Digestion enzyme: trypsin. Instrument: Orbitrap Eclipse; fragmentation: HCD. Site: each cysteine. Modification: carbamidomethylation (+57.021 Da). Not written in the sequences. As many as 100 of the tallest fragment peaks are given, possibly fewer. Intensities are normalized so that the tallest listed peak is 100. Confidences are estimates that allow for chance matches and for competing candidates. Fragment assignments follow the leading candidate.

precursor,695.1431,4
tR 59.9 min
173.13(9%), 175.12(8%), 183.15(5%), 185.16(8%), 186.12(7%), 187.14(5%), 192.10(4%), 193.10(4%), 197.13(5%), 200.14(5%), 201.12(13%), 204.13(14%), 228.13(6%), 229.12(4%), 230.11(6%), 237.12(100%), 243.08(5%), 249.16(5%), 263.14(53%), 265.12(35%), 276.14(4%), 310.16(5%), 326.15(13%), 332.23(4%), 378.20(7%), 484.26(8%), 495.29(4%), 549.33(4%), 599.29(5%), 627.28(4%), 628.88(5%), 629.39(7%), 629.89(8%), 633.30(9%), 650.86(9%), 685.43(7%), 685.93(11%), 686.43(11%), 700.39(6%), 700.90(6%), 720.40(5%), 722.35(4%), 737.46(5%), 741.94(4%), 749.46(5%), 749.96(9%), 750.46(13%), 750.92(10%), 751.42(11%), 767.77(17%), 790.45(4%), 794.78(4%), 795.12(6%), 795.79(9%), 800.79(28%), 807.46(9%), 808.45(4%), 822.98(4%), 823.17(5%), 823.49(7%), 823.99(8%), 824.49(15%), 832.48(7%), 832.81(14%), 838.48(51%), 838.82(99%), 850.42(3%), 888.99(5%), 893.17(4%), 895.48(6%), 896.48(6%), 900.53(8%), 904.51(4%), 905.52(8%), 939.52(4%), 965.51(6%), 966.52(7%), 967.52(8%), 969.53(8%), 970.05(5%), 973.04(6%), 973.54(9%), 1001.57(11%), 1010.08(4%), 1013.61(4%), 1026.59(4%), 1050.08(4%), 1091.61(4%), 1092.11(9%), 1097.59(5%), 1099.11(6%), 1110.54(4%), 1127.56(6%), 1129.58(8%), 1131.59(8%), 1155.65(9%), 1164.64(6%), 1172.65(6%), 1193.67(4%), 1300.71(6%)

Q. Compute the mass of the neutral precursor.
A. In daltons, 2776.543, from (m/z − 1.00728) × 4.

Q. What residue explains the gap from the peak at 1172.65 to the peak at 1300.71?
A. Difference 128.06, in line with glutamine (Q) (residue mass 128.06).

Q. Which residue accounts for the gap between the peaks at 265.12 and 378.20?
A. The separation is 113.08, consistent with leucine or isoleucine (L/I) at residue mass 113.08.

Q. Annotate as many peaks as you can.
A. y(2) 204.13, y(3) 332.23, y(4) 495.29, y(9) 1172.65, y(10) 1300.71, y(10)(2+) 650.86, y(11)(2+) 700.39, y(12)(2+) 750.92, y(13)(2+) 807.46, y(14)(2+) 888.99, y(16)(2+) 973.04, y(19)(3+) 767.77, y(20)(3+) 800.79, y(21)(3+) 838.48, b(2) 265.12, b(3) 378.20, b(6) 720.40, b(9) 1001.57, b(10) 1164.64, y(2)-18 186.12, y(18)-17(2+) 1099.11, a(2) 237.12, y(11)(2+) isotope 700.90, y(12)(2+) isotope 751.42, y(21)(3+) isotope 838.82, y(16)(2+) isotope 973.54

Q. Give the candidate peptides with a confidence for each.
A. TYLVSRLPAYLTVQFVRFQYKGK (confidence 99%)

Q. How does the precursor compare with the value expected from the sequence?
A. Theoretical m/z = 695.1430, thus error = +0.2 ppm.

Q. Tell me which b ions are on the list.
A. b2, b3, b6, b9 and b10.